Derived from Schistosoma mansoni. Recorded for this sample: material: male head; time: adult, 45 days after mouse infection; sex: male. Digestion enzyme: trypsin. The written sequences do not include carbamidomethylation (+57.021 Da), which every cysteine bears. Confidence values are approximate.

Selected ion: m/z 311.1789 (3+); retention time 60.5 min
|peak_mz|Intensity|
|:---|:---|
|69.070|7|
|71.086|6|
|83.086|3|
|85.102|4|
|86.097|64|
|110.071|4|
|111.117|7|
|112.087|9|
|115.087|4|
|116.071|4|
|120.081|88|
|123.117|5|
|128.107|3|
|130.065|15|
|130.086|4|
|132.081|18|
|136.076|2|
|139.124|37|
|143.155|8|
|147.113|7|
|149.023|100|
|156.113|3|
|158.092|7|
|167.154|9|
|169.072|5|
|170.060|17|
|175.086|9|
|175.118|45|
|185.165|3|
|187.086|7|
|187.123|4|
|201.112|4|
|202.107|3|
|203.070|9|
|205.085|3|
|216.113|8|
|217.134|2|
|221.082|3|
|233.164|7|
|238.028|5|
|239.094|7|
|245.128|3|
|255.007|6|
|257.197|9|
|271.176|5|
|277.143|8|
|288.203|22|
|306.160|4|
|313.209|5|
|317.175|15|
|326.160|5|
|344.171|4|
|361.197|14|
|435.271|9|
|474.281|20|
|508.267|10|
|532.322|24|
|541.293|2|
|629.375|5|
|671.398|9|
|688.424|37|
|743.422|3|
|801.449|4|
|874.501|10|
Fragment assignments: 86.097 (imm(L/I)), 112.087 (imm(R-NH3)), 120.081 (imm(F)), 158.092 (y1-NH3), 175.118 (y1), 216.113 (a2), 217.134 (PF-CO internal), 245.128 (PF internal), 271.176 (y2-NH3), 288.203 (y2), 435.271 (y3), 532.322 (y4), 671.398 (y5-NH3), 688.424 (y5), 874.501 (y6)
ID: GWRPFLR
Confidence in the match: confident, 99%
Modifications: none
Elemental formula: C45H66N14O8
Calculated monoisotopic mass: 930.5188 Da
Precursor error: -4.2 ppm
Matched intensity: 43%
Bonds covered: 6 of 6
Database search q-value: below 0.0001
Precursor neutral mass: 930.515 Da
Residues whose order the peaks leave open: none